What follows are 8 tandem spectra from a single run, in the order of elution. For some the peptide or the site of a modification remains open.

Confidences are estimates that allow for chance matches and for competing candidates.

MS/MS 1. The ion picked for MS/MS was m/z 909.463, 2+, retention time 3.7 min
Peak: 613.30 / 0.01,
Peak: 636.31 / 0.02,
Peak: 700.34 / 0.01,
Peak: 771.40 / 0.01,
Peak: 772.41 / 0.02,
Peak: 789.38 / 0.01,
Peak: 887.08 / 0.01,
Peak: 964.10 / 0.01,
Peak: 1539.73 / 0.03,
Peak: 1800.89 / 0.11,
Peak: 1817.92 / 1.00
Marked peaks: y_5 636.31, b_7 771.40, b_14-18 1539.73, precursor 1817.92
Best candidate: KLNESQAPKADNNFNK (tentative)

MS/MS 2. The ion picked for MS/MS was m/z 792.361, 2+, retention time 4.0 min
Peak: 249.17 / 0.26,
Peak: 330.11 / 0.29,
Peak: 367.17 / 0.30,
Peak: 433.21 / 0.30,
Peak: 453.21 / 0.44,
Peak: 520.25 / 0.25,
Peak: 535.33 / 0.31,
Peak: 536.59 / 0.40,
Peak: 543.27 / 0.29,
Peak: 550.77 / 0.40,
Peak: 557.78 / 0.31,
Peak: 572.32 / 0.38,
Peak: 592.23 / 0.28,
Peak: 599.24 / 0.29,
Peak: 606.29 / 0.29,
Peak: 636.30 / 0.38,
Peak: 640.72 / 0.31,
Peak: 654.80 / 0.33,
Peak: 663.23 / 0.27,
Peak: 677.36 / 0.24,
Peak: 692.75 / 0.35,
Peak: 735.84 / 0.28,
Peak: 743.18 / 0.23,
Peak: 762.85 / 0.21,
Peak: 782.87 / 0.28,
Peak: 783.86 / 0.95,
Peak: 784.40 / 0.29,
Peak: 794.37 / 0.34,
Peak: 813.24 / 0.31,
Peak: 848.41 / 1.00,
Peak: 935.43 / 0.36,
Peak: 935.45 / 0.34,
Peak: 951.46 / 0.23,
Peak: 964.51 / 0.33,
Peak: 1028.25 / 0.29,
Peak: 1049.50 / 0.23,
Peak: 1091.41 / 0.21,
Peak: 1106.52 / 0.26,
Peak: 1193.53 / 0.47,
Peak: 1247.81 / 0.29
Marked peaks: y_6 677.36, y_8 848.41, y_9 935.45, y_10 1049.50, y_11 1106.52, y_12 1193.53, y_14^2 735.84, a_2 249.17, precursor-17^2 783.86
Best candidate: IYNSGNSGNSNTDLK (fairly confident)

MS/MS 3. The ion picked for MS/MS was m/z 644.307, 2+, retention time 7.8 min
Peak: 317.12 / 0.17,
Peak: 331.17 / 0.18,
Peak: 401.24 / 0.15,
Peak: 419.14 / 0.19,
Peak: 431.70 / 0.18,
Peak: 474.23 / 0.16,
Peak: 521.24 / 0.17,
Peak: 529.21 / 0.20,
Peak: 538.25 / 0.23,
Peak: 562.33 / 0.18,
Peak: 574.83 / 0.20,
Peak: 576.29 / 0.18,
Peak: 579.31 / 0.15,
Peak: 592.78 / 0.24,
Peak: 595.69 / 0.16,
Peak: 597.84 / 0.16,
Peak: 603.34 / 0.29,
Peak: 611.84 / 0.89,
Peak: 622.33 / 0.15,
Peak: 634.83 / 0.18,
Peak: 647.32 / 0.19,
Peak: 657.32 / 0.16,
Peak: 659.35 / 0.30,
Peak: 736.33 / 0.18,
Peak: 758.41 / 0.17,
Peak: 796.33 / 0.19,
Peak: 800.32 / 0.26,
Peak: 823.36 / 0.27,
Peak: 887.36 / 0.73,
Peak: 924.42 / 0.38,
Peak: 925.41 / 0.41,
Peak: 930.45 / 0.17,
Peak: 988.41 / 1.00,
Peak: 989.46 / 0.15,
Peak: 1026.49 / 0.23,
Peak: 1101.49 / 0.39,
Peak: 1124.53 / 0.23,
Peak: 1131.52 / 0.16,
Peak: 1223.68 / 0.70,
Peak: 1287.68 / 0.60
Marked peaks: y_6 800.32, y_7 887.36, y_8 988.41, y_9 1101.49, b_4 401.24, y_4-17 521.24, y_6-64 736.33, y_7-64 823.36, y_10-64 1124.53
Best candidate: VSITSDM[Oxidation]FESR (fairly confident)

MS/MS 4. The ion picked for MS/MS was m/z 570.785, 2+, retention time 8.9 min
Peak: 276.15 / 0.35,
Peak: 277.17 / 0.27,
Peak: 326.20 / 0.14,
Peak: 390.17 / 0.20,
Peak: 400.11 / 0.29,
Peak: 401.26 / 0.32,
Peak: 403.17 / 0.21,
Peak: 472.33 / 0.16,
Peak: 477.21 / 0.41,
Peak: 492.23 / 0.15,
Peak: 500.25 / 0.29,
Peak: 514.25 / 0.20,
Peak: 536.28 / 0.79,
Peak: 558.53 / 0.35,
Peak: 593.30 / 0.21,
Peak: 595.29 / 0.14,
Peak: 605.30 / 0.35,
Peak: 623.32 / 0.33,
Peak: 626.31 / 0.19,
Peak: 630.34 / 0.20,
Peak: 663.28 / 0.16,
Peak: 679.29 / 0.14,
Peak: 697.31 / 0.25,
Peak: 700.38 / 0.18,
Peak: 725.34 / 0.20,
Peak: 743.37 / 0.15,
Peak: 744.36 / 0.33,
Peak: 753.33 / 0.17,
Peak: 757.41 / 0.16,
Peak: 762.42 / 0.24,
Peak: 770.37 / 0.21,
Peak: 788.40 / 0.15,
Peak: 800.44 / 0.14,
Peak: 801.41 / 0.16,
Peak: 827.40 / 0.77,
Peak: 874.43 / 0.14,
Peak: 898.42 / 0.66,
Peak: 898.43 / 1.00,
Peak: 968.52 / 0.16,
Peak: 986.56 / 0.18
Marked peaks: y_4 536.28, y_5 623.32, y_6 770.37, y_7 827.40, y_8 898.43, b_6 605.30, y_6-17 753.33, b_5-18 500.25, int PYE 390.17
Best candidate: EIAGFSPYEK (fairly confident)

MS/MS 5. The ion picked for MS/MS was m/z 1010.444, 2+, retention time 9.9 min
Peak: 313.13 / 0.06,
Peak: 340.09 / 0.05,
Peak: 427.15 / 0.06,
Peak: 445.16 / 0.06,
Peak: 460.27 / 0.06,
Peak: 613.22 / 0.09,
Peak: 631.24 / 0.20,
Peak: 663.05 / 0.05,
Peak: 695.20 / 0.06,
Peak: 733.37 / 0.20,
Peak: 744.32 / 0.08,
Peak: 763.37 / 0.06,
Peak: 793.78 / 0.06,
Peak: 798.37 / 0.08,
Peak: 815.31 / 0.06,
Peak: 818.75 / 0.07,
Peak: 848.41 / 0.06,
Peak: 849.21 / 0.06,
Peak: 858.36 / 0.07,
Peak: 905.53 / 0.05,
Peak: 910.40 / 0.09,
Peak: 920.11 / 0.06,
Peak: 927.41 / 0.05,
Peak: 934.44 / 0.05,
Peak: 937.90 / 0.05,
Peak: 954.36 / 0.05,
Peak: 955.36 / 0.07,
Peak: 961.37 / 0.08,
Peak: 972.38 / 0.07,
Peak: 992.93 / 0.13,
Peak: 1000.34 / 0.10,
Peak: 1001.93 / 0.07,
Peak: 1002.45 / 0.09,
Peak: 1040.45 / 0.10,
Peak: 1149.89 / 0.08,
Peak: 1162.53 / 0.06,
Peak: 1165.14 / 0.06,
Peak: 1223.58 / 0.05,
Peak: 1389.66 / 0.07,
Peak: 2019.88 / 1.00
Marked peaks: y_4 460.27, y_7 733.37, y_9 934.44, y_11 1162.53, y_13 1389.66, y_16^2 910.40, b_4 445.16, b_5 631.24, b_6 744.32, b_7 858.36, b_4-18 427.15, b_5-18 613.22, b_8-17 955.36, precursor-17^2 1001.93, precursor 2019.88
Best candidate: EAEDWLNNNSNADSEALK (fairly confident)

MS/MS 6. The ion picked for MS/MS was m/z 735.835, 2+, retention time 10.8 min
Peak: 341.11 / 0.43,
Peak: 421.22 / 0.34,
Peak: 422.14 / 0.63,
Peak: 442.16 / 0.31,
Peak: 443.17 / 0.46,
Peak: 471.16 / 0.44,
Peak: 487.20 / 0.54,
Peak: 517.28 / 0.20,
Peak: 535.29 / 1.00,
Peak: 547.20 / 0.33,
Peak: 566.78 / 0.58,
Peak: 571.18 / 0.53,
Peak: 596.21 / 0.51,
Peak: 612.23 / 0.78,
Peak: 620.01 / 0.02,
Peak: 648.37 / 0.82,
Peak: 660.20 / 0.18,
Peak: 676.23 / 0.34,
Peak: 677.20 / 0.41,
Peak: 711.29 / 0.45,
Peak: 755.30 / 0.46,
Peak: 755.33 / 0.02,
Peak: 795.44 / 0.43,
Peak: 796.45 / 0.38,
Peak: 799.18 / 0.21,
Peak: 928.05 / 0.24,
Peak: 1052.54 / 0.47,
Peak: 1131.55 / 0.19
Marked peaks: y_4 535.29, y_5 648.37, y_6 795.44, y_8 1052.54, b_5 676.23, y_4-18 517.28, b_5-64 612.23
Best candidate: [Acetyl]-M[Oxidation]DNQEFIPQYK (fairly confident)

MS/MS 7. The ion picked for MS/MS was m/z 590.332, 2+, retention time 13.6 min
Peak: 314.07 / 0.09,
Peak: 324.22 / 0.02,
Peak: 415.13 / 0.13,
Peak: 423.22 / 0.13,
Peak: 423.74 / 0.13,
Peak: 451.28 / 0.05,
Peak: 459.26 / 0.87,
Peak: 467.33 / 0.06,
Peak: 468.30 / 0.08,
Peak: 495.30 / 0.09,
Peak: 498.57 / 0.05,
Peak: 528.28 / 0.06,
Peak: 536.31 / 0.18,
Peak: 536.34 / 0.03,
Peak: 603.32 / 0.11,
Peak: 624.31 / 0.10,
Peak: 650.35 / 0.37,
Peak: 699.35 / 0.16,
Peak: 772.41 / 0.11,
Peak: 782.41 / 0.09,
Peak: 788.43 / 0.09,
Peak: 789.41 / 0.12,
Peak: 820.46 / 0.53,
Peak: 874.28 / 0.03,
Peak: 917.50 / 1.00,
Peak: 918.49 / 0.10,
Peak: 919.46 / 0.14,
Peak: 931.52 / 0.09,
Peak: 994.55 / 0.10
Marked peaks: y_3 423.22, y_4 536.31, y_5 650.35, y_7 820.46, y_8 917.50, y_8^2 459.26
Best candidate: YVPGINLFEK (confident)

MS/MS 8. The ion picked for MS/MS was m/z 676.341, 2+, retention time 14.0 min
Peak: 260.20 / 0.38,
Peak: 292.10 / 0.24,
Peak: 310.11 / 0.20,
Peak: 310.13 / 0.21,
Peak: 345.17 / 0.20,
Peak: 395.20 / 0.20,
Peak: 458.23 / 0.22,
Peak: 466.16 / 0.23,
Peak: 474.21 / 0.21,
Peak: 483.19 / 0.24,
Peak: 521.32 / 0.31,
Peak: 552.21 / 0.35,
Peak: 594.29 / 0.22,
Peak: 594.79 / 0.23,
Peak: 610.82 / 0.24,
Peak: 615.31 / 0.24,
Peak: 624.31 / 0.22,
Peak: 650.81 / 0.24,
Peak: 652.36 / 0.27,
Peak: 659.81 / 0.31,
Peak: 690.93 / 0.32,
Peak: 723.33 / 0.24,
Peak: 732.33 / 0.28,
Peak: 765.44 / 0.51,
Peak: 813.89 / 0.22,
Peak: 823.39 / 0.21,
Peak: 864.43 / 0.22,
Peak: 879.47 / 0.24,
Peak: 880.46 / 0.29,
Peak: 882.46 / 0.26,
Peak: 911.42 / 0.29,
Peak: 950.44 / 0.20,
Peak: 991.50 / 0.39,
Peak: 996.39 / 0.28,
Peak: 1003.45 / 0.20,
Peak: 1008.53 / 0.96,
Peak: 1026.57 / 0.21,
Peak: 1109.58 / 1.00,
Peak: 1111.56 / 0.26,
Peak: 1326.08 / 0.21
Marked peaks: y_2 260.20, y_4 521.32, y_5 652.36, y_6 765.44, y_7 880.46, y_8 1008.53, y_9 1109.58, y_8-17 991.50, y_10-17^2 610.82, int TQDL 458.23
Best candidate: NQTQDLMNFLK (confident)

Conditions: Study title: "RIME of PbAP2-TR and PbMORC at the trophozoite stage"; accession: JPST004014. The sample was prepared from Plasmodium berghei. Sample details: material: parasites from infected mouse whole blood; time: 12 h post infection (trophozoite stage); extract: anti-GFP chromatin immunoprecipitation (RIME). Enzyme used for proteolysis: trypsin.